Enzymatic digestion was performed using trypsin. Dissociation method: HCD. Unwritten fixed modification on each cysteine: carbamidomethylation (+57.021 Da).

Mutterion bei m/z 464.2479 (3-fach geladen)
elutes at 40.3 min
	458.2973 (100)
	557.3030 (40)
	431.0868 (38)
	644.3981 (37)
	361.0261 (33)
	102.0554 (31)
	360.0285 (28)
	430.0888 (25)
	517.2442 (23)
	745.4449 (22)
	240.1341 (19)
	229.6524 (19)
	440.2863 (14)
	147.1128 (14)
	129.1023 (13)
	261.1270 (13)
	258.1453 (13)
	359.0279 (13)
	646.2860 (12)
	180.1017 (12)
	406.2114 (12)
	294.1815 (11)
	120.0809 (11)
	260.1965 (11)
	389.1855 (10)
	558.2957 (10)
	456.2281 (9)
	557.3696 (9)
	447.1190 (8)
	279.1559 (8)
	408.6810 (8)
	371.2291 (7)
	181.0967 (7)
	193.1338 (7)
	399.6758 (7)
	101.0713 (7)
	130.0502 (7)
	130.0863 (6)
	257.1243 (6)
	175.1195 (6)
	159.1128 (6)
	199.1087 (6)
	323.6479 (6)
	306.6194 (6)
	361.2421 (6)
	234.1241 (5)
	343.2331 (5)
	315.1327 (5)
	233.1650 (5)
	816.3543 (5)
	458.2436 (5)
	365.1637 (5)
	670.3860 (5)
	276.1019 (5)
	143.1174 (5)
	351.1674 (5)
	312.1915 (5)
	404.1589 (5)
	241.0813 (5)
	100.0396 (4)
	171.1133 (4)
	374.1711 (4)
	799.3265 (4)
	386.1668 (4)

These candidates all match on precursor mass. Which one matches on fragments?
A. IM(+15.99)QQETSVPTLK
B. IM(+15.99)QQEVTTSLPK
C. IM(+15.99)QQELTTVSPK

The answer is IM(+15.99)QQETSVPTLK, option A. b and y ions with a match: 12 for A, 6 for B and 6 for C.

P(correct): 99%
Assigned peaks: 101.0713 -> immonium Q, 102.0554 -> immonium E, 129.1023 -> y1-H2O, 130.0863 -> y1-NH3, 147.1128 -> y1, 171.1133 -> internal PT-CO, 181.0967 -> internal PT-H2O, 199.1087 -> internal PT, 229.6524 -> y4++, 257.1243 -> internal QQ, 260.1965 -> y2, 261.1270 -> b2, 276.1019 -> internal M(+15.99)Q, 294.1815 -> internal PTL-H2O, 312.1915 -> internal PTL, 343.2331 -> y3-H2O, 361.2421 -> y3, 386.1668 -> internal QQE, 389.1855 -> b3, 404.1589 -> internal M(+15.99)QQ, 440.2863 -> y4-H2O, 458.2436 -> precursor-H2O+++, 458.2973 -> y4, 517.2442 -> b4, 557.3696 -> y5, 644.3981 -> y6, 646.2860 -> b5, 745.4449 -> y7, 816.3543 -> b7-H2O